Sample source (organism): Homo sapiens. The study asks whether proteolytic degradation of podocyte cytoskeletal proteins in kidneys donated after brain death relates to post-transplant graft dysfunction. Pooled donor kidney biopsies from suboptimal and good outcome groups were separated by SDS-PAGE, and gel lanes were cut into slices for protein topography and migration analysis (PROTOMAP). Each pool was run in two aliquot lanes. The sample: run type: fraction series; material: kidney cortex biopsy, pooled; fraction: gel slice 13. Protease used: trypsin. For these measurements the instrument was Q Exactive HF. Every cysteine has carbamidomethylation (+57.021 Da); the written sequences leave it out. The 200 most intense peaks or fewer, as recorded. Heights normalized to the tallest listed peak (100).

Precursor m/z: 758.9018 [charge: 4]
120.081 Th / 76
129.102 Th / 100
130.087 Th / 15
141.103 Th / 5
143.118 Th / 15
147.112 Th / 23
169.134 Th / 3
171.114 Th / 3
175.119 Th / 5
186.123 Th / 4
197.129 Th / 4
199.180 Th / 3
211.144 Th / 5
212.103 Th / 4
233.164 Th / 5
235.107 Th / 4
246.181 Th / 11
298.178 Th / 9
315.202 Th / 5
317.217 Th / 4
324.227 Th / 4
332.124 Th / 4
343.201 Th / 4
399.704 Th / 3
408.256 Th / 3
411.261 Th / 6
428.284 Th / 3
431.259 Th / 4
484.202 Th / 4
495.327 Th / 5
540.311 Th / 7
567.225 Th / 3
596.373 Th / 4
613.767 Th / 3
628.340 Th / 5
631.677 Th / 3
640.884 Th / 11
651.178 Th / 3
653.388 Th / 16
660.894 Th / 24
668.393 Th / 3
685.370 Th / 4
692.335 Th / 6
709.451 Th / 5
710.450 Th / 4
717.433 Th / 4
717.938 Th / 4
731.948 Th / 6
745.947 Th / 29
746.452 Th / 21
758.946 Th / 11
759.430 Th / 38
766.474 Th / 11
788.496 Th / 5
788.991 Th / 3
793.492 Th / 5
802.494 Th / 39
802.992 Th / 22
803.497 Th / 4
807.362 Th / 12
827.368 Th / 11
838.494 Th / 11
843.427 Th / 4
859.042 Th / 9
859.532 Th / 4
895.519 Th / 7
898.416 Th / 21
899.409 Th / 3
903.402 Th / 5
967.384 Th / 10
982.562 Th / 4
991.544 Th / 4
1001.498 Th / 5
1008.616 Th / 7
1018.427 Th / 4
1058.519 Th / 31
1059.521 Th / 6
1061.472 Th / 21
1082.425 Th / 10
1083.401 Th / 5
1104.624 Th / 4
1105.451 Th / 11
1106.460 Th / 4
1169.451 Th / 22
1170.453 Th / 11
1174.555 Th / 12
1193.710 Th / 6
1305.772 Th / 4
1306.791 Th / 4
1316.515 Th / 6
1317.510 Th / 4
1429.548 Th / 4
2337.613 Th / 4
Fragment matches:
ion	m/z
y1	147.112
y2	246.181
y3	317.217
y4	431.259
y6	692.335
y7	807.362
y8	967.384
y8++	484.202
y9	1082.425
y10	1169.451
y11	1316.515
b2	171.114
b5	495.327
b6	596.373
b7	709.451
b8	838.494
b10	1008.616
b12	1193.710
b13++	640.884
b15++	745.947
b16++	802.494
b17++	859.042
y1-H2O	129.102
y1-NH3	130.087
y6-CH4SO	628.340
y9-CH4SO	1018.427
y10-CH4SO	1105.451
b3-H2O++	141.103
b16-H2O++	793.492
b21-H2O++	1104.624
a2	143.118
int PV-CO	169.134
int GK	186.123
int PV	197.129
int PL	211.144
int FS	235.107
int PLI	324.227
int PVTL	411.261
int PVTLEL	653.388
Imm-F	120.081
b7 M+1	710.450
b15++ M+1	746.452
b16++ M+1	802.992
b16++ M+2	803.497
y10-CH4SO M+1	1106.460
y10 M+1	1170.453
y11 M+1	1317.510
Proposed sequence: GIKPVTLELGGKSPLIIFSDCDM[Oxidation]NNAVK - almost certain, 98%
Chemical formula: C133H222N34O42S2 | Monoisotopic mass: 3031.5722 Da | Precursor mass error: +1.9 ppm | Explained intensity: 64% | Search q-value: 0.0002 | Protein match: 4-trimethylaminobutyraldehyde dehydrogenase (ALDH9A1, P49189) | Species: Homo sapiens